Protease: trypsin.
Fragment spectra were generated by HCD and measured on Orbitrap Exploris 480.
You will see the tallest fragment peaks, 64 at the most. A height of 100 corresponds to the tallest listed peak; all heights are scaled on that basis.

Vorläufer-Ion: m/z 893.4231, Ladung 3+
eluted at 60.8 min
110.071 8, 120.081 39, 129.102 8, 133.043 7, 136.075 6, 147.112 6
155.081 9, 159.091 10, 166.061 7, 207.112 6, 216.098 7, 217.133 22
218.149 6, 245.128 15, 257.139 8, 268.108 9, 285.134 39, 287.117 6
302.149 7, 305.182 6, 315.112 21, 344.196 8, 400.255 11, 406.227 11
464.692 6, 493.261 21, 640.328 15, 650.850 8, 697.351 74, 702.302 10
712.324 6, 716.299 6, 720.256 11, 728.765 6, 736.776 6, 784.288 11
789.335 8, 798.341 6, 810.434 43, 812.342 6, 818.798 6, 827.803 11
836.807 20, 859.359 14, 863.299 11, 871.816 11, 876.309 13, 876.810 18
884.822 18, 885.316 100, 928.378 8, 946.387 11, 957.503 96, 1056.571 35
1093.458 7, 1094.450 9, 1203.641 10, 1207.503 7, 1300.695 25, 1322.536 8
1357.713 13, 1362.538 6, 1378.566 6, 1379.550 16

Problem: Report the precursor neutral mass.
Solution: Neutral mass: 2677.247 Da; formula: (m/z − 1.00728) × 3.

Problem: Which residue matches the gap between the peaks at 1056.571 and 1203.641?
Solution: The gap comes to 147.070. The residue that fits is phenylalanine (F), residue mass 147.068.

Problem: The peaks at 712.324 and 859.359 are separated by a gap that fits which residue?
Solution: Difference 147.035, in line with methionine (M) with oxidation (residue mass 147.035).

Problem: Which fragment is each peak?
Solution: 147.112 is y1, 218.149 is y2, 305.182 is y3, 406.227 is y4, 493.261 is y5, 640.328 is y6, 697.351 is y7, 810.434 is y8, 957.503 is y9, 1056.571 is y10, 1203.641 is y11, 1300.695 is y12, 650.850 is y12++, 1357.713 is y13, 285.134 is b2, 712.324 is b6, 859.359 is b7, 946.387 is b8, 1093.458 is b9, 1207.503 is b10, 1378.566 is b12, 129.102 is y1-H2O, 928.378 is b8-H2O, 464.692 is b8-H2O++, 257.139 is a2, 155.081 is internal GP, 217.133 is internal PF-CO, 245.128 is internal PF, 302.149 is internal GPF, 344.196 is internal PFV, 110.071 is imm H, 120.081 is imm F

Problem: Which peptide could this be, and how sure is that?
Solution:
- FHPMAQM(ox)SFNNGPFVFLGFSTSAK (prob. 0.95)
- FHPM(ox)AQMSFNNGPFVFLGFSTSAK (prob. 0.05)
The peaks do not settle the modification site.

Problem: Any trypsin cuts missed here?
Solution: No missed cleavages.

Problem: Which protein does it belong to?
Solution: Cupin type-1 domain-containing protein (LOC100813415, I1LHP6, Glycine max), residues 338 to 361.